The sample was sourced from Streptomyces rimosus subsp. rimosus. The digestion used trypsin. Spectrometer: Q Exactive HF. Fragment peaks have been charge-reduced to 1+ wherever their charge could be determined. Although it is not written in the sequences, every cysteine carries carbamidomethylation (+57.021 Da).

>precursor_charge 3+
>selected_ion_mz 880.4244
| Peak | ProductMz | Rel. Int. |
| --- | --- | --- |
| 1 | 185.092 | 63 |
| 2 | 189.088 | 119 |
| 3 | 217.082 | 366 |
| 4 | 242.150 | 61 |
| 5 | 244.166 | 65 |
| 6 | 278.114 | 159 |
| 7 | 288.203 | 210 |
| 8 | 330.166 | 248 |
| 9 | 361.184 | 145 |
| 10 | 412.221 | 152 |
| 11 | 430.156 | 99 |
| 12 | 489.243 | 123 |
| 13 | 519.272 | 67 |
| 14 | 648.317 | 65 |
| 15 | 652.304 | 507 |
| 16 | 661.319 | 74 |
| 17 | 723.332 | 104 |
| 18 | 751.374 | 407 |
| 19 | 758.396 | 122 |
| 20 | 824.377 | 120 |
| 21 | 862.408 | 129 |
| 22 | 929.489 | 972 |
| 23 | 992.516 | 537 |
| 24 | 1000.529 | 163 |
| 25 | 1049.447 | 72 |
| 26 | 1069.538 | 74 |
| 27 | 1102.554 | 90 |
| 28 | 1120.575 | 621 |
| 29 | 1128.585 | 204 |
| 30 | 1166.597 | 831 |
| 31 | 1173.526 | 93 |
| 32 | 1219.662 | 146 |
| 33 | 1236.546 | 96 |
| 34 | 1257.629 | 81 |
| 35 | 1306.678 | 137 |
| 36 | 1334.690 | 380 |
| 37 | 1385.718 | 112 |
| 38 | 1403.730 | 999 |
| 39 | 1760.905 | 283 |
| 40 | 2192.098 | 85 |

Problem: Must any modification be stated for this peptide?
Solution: Modifications to report: none.

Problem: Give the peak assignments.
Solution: 185.092 -> internal-PS | 189.088 -> a2 | 217.082 -> b2 | 242.150 -> internal-QI | 330.166 -> b3 | 361.184 -> y3 | 412.221 -> internal-QPSV | 430.156 -> internal-AEDN | 489.243 -> y4 | 652.304 -> y5 | 661.319 -> b6-H2O | 751.374 -> y6 | 862.408 -> y7-NH3 | 992.516 -> y8 | 1120.575 -> y9 | 1236.546 -> b11 | 1306.678 -> y11 | 1385.718 -> y12-H2O | 1403.730 -> y12

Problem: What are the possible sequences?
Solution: SEIFTTAEDNQPSVQIQVYQGER (confident, 99%)